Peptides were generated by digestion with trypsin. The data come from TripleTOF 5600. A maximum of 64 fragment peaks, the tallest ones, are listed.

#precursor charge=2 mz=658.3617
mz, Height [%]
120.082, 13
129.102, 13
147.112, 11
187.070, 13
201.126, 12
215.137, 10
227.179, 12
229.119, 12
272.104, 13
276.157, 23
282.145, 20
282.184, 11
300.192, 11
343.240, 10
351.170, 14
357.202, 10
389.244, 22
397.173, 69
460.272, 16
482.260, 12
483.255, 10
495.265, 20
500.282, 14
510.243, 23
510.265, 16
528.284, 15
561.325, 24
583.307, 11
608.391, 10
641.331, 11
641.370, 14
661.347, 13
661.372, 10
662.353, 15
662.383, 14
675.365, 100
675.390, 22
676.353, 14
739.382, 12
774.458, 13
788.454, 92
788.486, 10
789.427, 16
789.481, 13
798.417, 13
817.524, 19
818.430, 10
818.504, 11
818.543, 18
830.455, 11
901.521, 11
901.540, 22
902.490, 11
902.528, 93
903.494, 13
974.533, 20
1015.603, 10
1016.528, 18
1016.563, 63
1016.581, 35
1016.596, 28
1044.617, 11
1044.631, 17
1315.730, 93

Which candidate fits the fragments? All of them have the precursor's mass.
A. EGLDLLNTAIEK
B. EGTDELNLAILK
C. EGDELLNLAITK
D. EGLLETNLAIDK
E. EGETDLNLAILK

Answer: A
Totals of matched b and y ions: 10 for A, 2 for B, 2 for C, 4 for D and 2 for E.

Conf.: 0.99
What each peak is: y(1)-H2O at 129.102, y(1) at 147.112, b(2) at 187.070, y(2) at 276.157, b(3)-H2O at 282.145, y(3) at 389.244, b(4)-H2O at 397.173, y(4) at 460.272, b(5)-H2O at 510.265, y(5) at 561.325, y(6) at 675.365, y(7) at 788.454, y(8) at 901.540, y(9) at 1016.563